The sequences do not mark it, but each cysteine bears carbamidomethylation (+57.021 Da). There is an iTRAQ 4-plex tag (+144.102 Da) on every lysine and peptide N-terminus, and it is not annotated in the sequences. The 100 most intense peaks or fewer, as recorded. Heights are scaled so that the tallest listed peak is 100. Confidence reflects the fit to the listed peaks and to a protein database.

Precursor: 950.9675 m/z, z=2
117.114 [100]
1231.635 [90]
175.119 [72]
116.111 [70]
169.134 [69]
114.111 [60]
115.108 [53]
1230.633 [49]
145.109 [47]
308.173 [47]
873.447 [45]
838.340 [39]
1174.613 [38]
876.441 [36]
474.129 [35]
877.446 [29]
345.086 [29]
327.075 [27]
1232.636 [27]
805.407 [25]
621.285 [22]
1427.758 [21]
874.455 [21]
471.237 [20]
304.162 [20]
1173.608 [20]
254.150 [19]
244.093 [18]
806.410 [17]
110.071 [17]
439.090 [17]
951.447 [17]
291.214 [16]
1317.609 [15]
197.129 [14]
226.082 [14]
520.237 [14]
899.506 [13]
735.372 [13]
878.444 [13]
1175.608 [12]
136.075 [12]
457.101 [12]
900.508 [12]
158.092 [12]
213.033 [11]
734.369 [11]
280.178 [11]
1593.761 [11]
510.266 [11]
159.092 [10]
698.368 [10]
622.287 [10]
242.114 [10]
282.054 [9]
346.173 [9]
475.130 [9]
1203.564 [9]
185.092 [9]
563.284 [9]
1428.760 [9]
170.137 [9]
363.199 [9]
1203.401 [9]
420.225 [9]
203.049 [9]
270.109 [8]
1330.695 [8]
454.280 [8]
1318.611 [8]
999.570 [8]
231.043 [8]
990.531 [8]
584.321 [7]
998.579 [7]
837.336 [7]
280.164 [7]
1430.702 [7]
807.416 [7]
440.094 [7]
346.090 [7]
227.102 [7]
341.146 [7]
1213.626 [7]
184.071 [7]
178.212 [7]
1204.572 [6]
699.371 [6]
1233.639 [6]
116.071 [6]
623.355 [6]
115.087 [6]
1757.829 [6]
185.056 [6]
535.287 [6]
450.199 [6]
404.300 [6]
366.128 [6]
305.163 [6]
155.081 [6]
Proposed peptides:
  YYINSQDYSIFSTR: near certain
Calculated monoisotopic mass: 1899.9125 Da
Mass error: +4.2 ppm
Measured neutral mass: 1899.920 Da
Residues whose order the peaks leave open: S5-D7, Y8-S9, S12-T13
Peaks accounted for: 117.11 reporter ion, 175.12 y1, 116.11 reporter ion, 114.11 reporter ion, 115.11 reporter ion, 145.11 whole tag, 308.17 b1, 873.45 y7, 874.46 y7+i, 471.24 b2, 1317.61 y11, 136.08 imm(Y), 158.09 y1-NH3, 280.18 a1, 1593.76 y13, 510.27 y4, 698.37 b4, 346.17 y3-NH3, 1203.56 y10, 363.20 y3, 1318.61 y11+i, 584.32 b3, 1430.70 y12, 1204.57 y10+i, 699.37 b4+i, 623.36 y5, 366.13 int(DYS)

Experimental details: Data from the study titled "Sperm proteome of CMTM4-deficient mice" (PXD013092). Sample organism: Mus musculus. The sample: material: sperm; itraq mix: Cmtm4 knockout and wild type. The peptides result from digestion with trypsin. Instrument for these spectra: Q Exactive.